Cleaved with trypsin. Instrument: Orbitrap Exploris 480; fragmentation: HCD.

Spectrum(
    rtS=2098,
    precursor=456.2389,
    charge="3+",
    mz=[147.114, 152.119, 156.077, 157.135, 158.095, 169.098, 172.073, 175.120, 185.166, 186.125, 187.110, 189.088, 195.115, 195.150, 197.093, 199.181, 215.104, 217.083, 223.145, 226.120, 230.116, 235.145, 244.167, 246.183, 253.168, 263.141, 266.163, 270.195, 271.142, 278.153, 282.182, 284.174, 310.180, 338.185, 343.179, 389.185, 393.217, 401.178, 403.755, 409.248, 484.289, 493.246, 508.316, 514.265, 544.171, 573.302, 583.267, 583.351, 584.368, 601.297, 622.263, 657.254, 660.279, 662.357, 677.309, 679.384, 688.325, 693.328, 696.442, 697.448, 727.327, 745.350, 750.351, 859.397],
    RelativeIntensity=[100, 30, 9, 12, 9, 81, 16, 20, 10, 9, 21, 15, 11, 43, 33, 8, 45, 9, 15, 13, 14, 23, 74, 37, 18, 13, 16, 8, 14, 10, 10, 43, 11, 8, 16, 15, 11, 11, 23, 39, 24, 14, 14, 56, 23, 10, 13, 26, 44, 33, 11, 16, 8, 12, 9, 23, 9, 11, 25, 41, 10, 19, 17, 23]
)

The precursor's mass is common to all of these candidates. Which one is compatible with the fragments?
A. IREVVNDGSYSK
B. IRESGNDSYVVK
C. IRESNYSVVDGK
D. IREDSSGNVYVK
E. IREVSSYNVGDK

D, sequence IREDSSGNVYVK.

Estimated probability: 0.99
Ion assignments: 147.11 [y1]; 246.18 [y2]; 253.17 [b2-NH3]; 270.20 [b2]; 271.14 [internal-GNV]; 401.18 [internal-RED]; 409.25 [y3]; 508.32 [y4]; 514.27 [b4]; 573.30 [a5]; 601.30 [b5]; 662.36 [y6-NH3]; 679.38 [y6]; 688.33 [b6]; 745.35 [b7]; 859.40 [b8]